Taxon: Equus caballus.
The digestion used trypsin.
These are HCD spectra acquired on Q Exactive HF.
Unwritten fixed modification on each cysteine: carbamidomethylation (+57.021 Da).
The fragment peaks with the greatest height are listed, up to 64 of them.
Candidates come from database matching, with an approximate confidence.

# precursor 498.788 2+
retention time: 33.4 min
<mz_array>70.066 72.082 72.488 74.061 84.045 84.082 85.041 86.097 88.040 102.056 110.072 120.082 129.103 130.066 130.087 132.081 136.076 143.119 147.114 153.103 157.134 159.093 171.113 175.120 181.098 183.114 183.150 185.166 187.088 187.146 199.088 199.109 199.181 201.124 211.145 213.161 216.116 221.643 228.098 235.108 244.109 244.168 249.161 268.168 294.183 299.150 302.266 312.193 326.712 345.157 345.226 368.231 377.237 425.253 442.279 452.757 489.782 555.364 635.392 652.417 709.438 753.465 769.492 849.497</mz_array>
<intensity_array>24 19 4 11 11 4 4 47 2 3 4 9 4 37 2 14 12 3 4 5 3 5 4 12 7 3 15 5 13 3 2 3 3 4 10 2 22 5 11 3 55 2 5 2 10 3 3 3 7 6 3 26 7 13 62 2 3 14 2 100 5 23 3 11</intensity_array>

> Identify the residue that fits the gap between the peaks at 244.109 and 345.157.
The gap amounts to 101.048; the matching residue is threonine (T) at residue mass 101.048.

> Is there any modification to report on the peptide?
The answer is no.

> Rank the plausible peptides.
GWTPLPGLR
How sure: 99%
Competing matches: n/a

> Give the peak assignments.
{"y6+": 652.417, "y4+": 442.279, "b2+": 244.109, "L/I immonium": 86.097, "y7-H2O++": 368.231, "P immonium": 70.066, "y7+": 753.465, "a2+": 216.116, "internal PL-CO": 183.150, "y5+": 555.364, "y4-NH3+": 425.253, "y1+": 175.120, "T immonium": 74.061, "internal PL": 211.145, "internal TPL-H2O": 294.183, "y6++": 326.712, "y7++": 377.237, "internal TP-H2O": 181.098, "b3+": 345.157, "y4++": 221.643, "W immonium": 159.093, "internal GL": 171.113, "parent-H2O++": 489.782, "internal GL-CO": 143.119, "internal TP": 199.109, "internal TPL": 312.193, "y3+": 345.226, "internal LPG": 268.168, "y6-NH3+": 635.392}